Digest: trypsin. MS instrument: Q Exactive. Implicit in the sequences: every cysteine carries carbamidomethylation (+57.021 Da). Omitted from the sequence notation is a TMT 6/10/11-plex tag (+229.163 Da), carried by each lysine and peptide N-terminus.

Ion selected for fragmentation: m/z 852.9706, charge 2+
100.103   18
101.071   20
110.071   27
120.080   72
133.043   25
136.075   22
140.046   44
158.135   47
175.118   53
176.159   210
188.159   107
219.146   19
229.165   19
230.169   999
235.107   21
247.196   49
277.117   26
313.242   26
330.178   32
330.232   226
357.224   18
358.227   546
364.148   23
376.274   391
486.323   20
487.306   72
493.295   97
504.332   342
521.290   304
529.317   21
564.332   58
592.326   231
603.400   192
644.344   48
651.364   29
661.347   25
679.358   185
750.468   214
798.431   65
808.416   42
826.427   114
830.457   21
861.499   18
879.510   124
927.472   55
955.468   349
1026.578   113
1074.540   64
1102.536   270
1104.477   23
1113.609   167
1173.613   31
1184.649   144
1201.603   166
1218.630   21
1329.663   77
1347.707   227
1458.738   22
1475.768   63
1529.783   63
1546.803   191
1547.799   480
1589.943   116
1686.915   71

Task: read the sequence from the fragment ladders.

Precursor m/z = 852.9706, charge = 2+, neutral mass = 1703.927 Da.

y ladder as read from the C-terminus, with water plus a proton (19.018) as the base:
y1 376.274: +357.256 = K(+229.16)
y2 504.332: +128.058 = Q
y3 603.400: +99.068 = V
y4 750.468: +147.068 = F
y5 879.510: +129.042 = E
y6 1026.578: +147.068 = F
y7 1113.609: +87.031 = S
y8 1184.649: +71.040 = A
y9 1347.707: +163.058 = Y
End of the y ladder to MH+: 357.23 = Q with the terminal +229.16

The b series goes from the N-terminus, and its starting value is a proton (1.007):
b1 358.227: +357.220 = Q with the terminal +229.16
b2 521.290: +163.063 = Y
b3 592.326: +71.036 = A
b4 679.358: +87.032 = S
b5 826.427: +147.069 = F
b6 955.468: +129.041 = E
b7 1102.536: +147.068 = F
b8 1201.603: +99.067 = V
b9 1329.663: +128.060 = Q
(MH+ - H2O) less the final b ion: 357.26 = K(+229.16)

So the match is QYASFEFVQK, and its mass works out to 1703.929 Da.

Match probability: 99%
Fragment ions:
ion	m/z
imm Q	101.071
imm F	120.080
imm Y	136.075
intact tag	230.169
internal YA	235.107
internal FE	277.117
a1+	330.232
b1+	358.227
internal SFE	364.148
y1+	376.274
y2-H2O+	486.323
y2-NH3+	487.306
a2+	493.295
y2+	504.332
b2+	521.290
a3+	564.332
b3+	592.326
y3+	603.400
a4+	651.364
b4-H2O+	661.347
b4+	679.358
y4+	750.468
a5+	798.431
b5-H2O+	808.416
b5+	826.427
y5-H2O+	861.499
y5+	879.510
a6+	927.472
b6+	955.468
y6+	1026.578
a7+	1074.540
b7+	1102.536
y7+	1113.609
a8+	1173.613
y8+	1184.649
b8+	1201.603
b9+	1329.663
y9+	1347.707